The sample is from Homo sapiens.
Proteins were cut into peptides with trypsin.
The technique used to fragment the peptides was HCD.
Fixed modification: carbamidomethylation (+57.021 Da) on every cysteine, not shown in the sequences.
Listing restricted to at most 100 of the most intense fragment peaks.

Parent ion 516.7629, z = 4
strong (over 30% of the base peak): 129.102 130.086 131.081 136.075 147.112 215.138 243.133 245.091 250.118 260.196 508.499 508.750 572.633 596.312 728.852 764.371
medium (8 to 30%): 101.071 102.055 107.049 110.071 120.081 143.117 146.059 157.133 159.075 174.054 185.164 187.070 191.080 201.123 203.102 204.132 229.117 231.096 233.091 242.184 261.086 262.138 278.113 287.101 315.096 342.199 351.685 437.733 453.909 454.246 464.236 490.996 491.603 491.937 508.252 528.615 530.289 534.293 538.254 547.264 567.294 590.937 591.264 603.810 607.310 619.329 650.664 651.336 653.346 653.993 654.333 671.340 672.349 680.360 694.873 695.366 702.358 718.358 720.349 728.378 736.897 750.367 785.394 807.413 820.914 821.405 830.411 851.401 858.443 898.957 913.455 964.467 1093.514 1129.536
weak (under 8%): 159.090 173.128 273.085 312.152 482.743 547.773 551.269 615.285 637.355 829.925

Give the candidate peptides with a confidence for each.
NYADQISRLEEREAELK, 99%

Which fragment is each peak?
101.07 → imm(Q)
102.06 → imm(E)
129.10 → y1-H2O+
130.09 → y1-NH3+
136.08 → imm(Y)
147.11 → y1+
242.18 → y2-H2O+
250.12 → a2+
260.20 → y2+
261.09 → b2-NH3+
278.11 → b2+
437.73 → y7++
453.91 → y11+++
454.25 → y11+++ 13C
491.60 → y12+++
491.94 → y12+++ 13C
534.29 → y13+++
572.63 → y14+++
596.31 → y15+++
650.66 → y16+++
680.36 → y11++
736.90 → y12++
858.44 → y14++

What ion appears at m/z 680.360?
m/z 680.360 = y11++; the last 11 residues (SRLEEREAELK), charge 2+.

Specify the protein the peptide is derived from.
C-Jun-amino-terminal kinase-interacting protein 4 (SPAG9, O60271), residues 137 to 153.

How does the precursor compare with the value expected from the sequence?
Since the calculated m/z is 516.7644, the error works out to -2.8 ppm.

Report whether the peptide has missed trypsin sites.
2 left uncut: after R8 and R12.